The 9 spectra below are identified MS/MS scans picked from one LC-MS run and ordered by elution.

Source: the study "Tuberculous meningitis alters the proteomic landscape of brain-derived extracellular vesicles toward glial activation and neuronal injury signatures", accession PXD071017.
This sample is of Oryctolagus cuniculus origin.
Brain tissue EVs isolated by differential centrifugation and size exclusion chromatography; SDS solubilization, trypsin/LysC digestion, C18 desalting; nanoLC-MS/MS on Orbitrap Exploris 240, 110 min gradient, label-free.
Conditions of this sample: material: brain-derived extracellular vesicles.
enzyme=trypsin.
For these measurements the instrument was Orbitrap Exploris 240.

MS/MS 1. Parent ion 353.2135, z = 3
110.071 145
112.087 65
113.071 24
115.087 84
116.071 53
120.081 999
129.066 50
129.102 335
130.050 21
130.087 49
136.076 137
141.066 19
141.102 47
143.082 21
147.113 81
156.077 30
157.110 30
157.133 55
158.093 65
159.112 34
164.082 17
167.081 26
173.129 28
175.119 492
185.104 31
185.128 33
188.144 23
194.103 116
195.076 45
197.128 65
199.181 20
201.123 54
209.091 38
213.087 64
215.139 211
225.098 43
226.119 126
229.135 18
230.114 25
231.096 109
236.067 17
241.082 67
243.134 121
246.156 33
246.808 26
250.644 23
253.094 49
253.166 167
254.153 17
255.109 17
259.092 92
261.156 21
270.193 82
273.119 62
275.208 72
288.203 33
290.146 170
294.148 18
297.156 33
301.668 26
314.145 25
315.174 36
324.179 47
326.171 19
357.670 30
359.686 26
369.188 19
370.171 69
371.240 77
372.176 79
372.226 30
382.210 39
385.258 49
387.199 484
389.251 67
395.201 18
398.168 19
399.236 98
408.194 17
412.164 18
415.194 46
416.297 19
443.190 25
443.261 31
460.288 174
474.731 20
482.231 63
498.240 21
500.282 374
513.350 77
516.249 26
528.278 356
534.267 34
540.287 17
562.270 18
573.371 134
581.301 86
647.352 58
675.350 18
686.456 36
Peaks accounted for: 147.113 is y1 | 275.208 is y2 | 389.251 is y3 | 460.288 is y4 | 573.371 is y5 | 686.456 is y6 | 243.134 is b2 | 372.176 is b3 | 129.102 is y1-H2O | 130.087 is y1-NH3 | 371.240 is y3-H2O | 372.226 is y3-NH3 | 443.261 is y4-NH3 | 215.139 is a2
Proposed peptide: LEEILANKK (prob. 90%)
Mass error: +0.7 ppm | Explained intensity: 19% | Bonds covered: 7 of 8

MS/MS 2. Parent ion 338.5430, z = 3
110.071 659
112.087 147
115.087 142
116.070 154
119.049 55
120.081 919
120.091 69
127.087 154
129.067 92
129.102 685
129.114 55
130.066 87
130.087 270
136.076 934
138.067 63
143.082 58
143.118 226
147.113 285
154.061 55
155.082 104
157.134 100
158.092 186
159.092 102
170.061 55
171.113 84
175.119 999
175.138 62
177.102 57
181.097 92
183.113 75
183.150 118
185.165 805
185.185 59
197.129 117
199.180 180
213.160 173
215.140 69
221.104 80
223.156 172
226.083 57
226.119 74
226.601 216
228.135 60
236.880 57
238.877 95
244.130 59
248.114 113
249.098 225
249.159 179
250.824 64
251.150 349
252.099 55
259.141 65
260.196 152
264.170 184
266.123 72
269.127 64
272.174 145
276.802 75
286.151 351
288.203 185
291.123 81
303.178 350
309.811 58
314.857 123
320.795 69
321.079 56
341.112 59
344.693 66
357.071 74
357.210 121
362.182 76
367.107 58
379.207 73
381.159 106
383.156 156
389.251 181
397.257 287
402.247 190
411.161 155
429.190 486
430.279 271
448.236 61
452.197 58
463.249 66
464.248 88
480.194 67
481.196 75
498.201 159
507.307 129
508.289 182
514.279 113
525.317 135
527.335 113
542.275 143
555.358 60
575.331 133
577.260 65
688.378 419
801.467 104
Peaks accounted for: 147.113 is y1 | 260.196 is y2 | 397.257 is y3 | 525.317 is y4 | 688.378 is y5 | 344.693 is y5(2+) | 801.467 is y6 | 213.160 is b2 | 129.102 is y1-H2O | 130.087 is y1-NH3 | 507.307 is y4-H2O | 508.289 is y4-NH3 | 185.165 is a2 | 379.207 is internal QHL | 429.190 is internal YQH | 542.275 is internal LYQH | 110.071 is imm. H | 136.076 is imm. Y
Proposed peptide: IVLYQHLK (prob. 99%)
Mass error: +0.2 ppm | Explained intensity: 35% | Bonds covered: 6 of 7

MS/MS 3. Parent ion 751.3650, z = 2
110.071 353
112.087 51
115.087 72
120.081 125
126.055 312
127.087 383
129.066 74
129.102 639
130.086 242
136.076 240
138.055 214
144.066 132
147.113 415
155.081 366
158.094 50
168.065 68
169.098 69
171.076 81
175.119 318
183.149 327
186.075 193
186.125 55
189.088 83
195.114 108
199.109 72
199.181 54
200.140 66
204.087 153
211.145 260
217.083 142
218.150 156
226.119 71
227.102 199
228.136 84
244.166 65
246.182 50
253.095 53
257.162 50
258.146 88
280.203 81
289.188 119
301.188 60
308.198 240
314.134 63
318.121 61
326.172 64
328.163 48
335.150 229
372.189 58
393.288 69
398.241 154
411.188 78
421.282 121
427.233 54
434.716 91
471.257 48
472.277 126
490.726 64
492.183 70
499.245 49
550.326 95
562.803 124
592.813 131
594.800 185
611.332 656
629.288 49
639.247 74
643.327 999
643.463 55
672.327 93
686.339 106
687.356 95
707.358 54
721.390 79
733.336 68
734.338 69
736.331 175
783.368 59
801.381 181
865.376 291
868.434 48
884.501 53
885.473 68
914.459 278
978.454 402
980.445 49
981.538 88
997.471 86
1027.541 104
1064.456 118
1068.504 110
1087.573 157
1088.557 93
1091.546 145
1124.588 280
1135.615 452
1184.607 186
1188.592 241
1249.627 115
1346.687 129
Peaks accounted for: 147.113 is y1 | 218.150 is y2 | 289.188 is y3 | 736.331 is y7 | 865.376 is y8 | 978.454 is y9 | 1091.546 is y10 | 1188.592 is y11 | 594.800 is y11(2+) | 643.327 is y12(2+) | 217.083 is b2 | 314.134 is b3 | 411.188 is b4 | 129.102 is y1-H2O | 130.086 is y1-NH3 | 200.140 is y2-H2O | 672.327 is y7-CH4SO | 914.459 is y9-CH4SO | 1027.541 is y10-CH4SO | 562.803 is y11-CH4SO(2+) | 611.332 is y12-CH4SO(2+) | 189.088 is a2 | 308.198 is internal PPI | 421.282 is internal PPII | 550.326 is internal PPIIE
Proposed peptide: TDPPIIEGNM[+15.9949]EAAK (prob. 99%)
Mass error: +1.6 ppm | Explained intensity: 40% | Bonds covered: 9 of 13

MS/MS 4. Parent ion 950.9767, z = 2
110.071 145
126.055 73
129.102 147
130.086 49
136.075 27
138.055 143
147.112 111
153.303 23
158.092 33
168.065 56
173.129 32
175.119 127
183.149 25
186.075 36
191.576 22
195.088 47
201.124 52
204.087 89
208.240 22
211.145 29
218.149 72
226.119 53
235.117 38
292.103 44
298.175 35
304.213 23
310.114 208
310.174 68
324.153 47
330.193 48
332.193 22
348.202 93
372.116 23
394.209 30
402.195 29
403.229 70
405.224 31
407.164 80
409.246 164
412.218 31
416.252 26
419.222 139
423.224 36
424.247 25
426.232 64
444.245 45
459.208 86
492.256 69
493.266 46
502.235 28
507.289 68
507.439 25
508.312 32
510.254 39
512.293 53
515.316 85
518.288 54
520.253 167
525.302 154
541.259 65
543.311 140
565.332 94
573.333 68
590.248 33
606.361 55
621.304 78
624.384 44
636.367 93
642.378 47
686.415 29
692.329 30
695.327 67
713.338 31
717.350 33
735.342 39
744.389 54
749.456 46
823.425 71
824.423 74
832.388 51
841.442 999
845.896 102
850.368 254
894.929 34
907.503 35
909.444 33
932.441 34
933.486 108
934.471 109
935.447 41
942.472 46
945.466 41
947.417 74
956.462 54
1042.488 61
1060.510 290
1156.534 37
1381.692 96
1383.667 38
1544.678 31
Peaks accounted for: 147.112 is y1 | 218.149 is y2 | 332.193 is y3 | 419.222 is y4 | 518.288 is y5 | 744.389 is y7 | 841.442 is y8 | 956.462 is y9 | 1381.692 is y13 | 845.896 is y16(2+) | 211.145 is b2 | 348.202 is b3 | 405.224 is b4 | 520.253 is b5 | 832.388 is b8 | 945.466 is b9 | 1060.510 is b10 | 1383.667 is b13 | 692.329 is b13(2+) | 129.102 is y1-H2O | 130.086 is y1-NH3 | 201.124 is y2-NH3 | 402.195 is y4-NH3 | 823.425 is y8-H2O | 824.423 is y8-NH3 | 330.193 is b3-H2O | 502.235 is b5-H2O | 1042.488 is b10-H2O | 183.149 is a2 | 492.256 is a5 | 942.472 is precursor-NH3(2+) | 195.088 is internal HG | 226.119 is internal PQ | 235.117 is internal PH | 310.114 is internal HGD | 324.153 is internal PPE | 407.164 is internal PHGD | 423.224 is internal LDPP | 426.232 is internal PQSL | 510.254 is internal PPEVS | 541.259 is internal PQSLD | 110.071 is imm. H
Proposed peptide: LPHGDPQSLDPPEVSNAK (prob. 99%)
Mass error: +3.3 ppm | Explained intensity: 53% | Bonds covered: 13 of 17

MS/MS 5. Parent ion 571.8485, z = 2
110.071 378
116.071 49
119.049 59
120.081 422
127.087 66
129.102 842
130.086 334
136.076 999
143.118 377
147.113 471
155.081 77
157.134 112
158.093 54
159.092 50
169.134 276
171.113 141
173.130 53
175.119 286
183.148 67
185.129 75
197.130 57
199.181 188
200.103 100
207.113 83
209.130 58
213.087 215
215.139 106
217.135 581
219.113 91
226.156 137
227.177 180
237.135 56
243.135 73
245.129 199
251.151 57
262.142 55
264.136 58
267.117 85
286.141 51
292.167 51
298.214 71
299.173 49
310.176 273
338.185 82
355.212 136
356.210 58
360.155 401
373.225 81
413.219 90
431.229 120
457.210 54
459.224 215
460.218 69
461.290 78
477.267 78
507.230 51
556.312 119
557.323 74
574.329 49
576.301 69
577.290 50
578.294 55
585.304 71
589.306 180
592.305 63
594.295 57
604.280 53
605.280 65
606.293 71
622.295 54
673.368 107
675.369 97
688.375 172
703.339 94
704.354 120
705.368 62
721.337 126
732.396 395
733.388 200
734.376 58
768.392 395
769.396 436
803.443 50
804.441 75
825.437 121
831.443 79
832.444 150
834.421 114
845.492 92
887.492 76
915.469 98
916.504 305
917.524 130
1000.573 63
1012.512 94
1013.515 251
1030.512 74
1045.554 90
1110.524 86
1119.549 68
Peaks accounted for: 175.119 is y1 | 574.329 is y6 | 675.369 is y7 | 732.396 is y8 | 845.492 is y9 | 916.504 is y10 | 227.177 is b2 | 298.214 is b3 | 158.093 is y1-NH3 | 556.312 is y6-H2O | 199.181 is a2
Proposed peptide: ILAIGTGTGAIR (prob. 90%)
Mass error: +0.5 ppm | Explained intensity: 12% | Bonds covered: 6 of 11
Likely co-fragmented peptide: KPFPDFVYK, 2+, precursor 570.81. Ions: 147.113 is y1 | 226.156 is b2 | 310.176 is y2 | 373.225 is b3 | 585.304 is b5 | 768.392 is y6 | 831.443 is b7 | 1012.512 is y8

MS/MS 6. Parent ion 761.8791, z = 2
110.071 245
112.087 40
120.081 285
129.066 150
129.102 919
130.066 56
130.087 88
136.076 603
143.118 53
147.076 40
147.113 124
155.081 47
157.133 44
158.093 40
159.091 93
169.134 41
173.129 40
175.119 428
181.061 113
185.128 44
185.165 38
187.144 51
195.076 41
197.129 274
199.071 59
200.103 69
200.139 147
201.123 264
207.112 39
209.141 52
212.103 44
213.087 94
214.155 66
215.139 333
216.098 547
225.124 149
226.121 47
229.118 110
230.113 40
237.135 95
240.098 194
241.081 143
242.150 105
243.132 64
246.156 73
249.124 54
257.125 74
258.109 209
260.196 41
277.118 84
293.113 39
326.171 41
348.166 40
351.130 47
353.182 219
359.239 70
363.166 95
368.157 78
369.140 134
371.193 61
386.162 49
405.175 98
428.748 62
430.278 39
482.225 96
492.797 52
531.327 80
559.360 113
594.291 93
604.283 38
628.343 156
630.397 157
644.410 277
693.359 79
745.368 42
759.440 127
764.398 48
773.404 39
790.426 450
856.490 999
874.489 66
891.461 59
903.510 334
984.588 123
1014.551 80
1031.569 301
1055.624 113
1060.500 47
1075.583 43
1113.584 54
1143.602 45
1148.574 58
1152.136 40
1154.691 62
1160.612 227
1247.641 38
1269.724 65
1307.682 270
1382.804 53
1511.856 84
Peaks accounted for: 175.119 is y1 | 246.156 is y2 | 359.239 is y3 | 559.360 is y5 | 630.397 is y6 | 790.426 is y7 | 903.510 is y8 | 1031.569 is y9 | 1160.612 is y10 | 1307.682 is y11 | 216.098 is b2 | 363.166 is b3 | 158.093 is y1-NH3 | 773.404 is y7-NH3 | 1014.551 is y9-NH3 | 199.071 is b2-NH3 | 405.175 is internal QFE | 112.087 is imm. R-NH3 | 120.081 is imm. F
Proposed peptide: SQFEQLC[+57.0215]ASLLAR (prob. 90%)
Mass error: -11.4 ppm | Explained intensity: 28% | Bonds covered: 10 of 12
Likely co-fragmented peptide: ELQEQLAQQQVHVELDVAKPDLTAALR, 4+, precursor 761.41. Ions: 243.132 is b2 | 371.193 is b3 | 430.278 is y4 | 531.327 is y5 | 644.410 is y6 | 759.440 is y7 | 856.490 is y8 | 984.588 is y9 | 1055.624 is y10 | 1154.691 is y11 | 1269.724 is y12 | 1382.804 is y13 | 1511.856 is y14

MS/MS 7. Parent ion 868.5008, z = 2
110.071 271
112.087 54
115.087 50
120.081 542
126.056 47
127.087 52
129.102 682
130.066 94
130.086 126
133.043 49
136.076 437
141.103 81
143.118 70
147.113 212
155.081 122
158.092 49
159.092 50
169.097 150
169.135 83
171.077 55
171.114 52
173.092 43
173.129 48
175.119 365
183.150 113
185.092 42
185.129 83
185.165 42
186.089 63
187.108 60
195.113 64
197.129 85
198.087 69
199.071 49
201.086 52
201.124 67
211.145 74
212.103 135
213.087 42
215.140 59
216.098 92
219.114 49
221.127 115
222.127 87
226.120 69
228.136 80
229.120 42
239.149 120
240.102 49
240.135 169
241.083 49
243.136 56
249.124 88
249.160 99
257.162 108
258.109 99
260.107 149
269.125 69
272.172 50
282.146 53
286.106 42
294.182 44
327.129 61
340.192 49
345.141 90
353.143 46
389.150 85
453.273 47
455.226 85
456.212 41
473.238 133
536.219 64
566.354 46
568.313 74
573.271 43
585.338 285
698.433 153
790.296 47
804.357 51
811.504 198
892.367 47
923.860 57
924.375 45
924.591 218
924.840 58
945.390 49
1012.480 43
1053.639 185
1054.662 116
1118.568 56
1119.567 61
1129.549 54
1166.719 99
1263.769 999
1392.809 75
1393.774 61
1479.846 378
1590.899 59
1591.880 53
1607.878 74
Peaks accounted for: 175.119 is y1 | 585.338 is y5 | 811.504 is y7 | 924.591 is y8 | 1053.639 is y9 | 1166.719 is y10 | 1263.769 is y11 | 1392.809 is y12 | 1479.846 is y13 | 257.162 is b2 | 473.238 is b4 | 158.092 is y1-NH3 | 568.313 is y5-NH3 | 239.149 is b2-H2O | 240.135 is b2-NH3 | 455.226 is b4-H2O | 456.212 is b4-NH3 | 327.129 is internal QSE-H2O | 345.141 is internal QSE | 453.273 is internal PLEI | 566.354 is internal PLEII | 112.087 is imm. R-NH3
Proposed peptide: KQSEPLEIILPALER (prob. 99%)
Mass error: -0.5 ppm | Explained intensity: 35% | Bonds covered: 9 of 14

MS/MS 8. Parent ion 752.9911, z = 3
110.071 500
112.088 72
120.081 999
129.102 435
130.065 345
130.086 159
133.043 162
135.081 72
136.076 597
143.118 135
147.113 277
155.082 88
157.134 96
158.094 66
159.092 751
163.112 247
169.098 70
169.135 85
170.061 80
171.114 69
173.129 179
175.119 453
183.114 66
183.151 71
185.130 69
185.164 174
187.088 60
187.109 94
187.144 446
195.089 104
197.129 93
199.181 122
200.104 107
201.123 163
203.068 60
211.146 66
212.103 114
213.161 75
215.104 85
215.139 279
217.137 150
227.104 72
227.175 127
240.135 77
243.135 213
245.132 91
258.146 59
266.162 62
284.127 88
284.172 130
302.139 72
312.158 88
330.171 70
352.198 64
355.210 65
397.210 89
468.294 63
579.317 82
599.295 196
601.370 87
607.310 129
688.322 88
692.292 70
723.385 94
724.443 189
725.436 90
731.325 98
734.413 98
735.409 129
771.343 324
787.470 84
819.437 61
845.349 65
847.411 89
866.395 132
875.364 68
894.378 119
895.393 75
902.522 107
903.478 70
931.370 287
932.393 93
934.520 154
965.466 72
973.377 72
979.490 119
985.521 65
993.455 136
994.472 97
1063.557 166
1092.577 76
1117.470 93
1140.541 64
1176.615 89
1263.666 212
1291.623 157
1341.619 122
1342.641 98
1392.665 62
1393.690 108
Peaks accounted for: 175.119 is y1 | 599.295 is y4 | 771.343 is y6 | 931.370 is y7 | 1117.470 is y8 | 245.132 is b2 | 731.325 is b6 | 894.378 is b7 | 993.455 is b8 | 158.094 is y1-NH3 | 217.137 is a2 | 110.071 is imm. H | 112.088 is imm. R-NH3 | 120.081 is imm. F | 133.043 is imm. C(cam) | 136.076 is imm. Y | 159.092 is imm. W
Proposed peptide: MLFSHDYVFWC[+57.0215]GDFNYR (prob. 99%)
Mass error: -1.9 ppm | Explained intensity: 35% | Bonds covered: 9 of 16

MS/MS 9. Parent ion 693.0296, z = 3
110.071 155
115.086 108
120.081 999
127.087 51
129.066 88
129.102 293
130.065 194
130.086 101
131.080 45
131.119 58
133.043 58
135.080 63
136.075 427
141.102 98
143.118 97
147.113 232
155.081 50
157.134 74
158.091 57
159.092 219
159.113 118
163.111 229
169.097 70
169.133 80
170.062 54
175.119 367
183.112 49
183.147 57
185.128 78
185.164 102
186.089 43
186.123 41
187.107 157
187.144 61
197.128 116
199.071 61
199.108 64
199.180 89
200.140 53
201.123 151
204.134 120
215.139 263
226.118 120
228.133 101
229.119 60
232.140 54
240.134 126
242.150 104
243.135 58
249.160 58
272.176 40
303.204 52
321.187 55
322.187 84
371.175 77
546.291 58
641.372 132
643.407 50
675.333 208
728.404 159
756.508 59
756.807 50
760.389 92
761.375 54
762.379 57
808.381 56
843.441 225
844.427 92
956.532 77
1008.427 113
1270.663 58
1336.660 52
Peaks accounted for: 175.119 is y1 | 232.140 is y2 | 641.372 is y6 | 321.187 is y6(2+) | 728.404 is y7 | 843.441 is y8 | 956.532 is y9 | 808.381 is b7 | 158.091 is y1-NH3 | 242.150 is internal AIG | 546.291 is internal PYTLA | 120.081 is imm. F | 136.075 is imm. Y
Proposed peptide: FDPYTLAVDVLDSPQAIGR (prob. 90%)
Mass error: +6.8 ppm | Explained intensity: 33% | Bonds covered: 7 of 18